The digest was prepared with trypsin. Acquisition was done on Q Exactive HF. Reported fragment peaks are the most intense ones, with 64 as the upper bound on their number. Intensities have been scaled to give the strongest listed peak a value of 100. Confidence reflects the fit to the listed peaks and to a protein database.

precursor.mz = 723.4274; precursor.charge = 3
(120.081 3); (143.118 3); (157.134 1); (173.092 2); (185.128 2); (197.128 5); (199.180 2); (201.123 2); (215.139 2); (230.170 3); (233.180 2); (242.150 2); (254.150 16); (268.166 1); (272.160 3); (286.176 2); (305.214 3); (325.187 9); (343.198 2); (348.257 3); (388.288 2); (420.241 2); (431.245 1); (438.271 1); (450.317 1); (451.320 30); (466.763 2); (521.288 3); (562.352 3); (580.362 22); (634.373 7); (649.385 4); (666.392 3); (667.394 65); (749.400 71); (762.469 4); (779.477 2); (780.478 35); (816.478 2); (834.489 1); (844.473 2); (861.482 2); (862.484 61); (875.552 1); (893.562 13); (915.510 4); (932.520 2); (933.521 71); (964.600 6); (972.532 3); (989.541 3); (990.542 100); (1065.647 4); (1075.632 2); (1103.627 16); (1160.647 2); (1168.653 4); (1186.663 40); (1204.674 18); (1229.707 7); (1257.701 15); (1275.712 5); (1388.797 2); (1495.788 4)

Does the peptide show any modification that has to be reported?
The answer is yes: a TMTpro tag on the N-terminus and a TMTpro tag on K15.

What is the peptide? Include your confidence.
1. (+304.21)-DTLDLAGLTALLSEK(+304.21) (near certain)

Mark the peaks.
internal LA-CO 157.13, internal TA 173.09, internal LA 185.13, internal TL-H2O 197.13, internal LS 201.12, internal TL 215.14, internal LAG 242.15, internal GLT-H2O 254.15, internal LTA-H2O 268.17, internal GLT 272.16, internal LTA 286.18, intact tag 305.21, internal AGLT 343.20, b1 420.24, y1 451.32, b2 521.29, y2-H2O 562.35, y2 580.36, b3 634.37, y3-H2O 649.39, y3 667.39, b4 749.40, y4-H2O 762.47, y4 780.48, a5 834.49, b5-H2O 844.47, b5 862.48, y5-H2O 875.55, y5 893.56, b6-H2O 915.51, b6 933.52, y6 964.60, b7-H2O 972.53, b7 990.54, y7 1065.65, a8 1075.63, b8 1103.63, b9-H2O 1186.66, b9 1204.67, b10-H2O 1257.70, b10 1275.71, b11 1388.80

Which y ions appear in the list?
y1, y2, y3, y4, y5, y6 and y7.

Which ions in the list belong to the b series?
b1, b2, b3, b4, b5, b6, b7, b8, b9, b10 and b11.

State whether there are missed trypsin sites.
Zero.

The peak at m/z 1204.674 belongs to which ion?
m/z 1204.674 is due to b9, that is, the first 9 residues (DTLDLAGLT), charge 1+.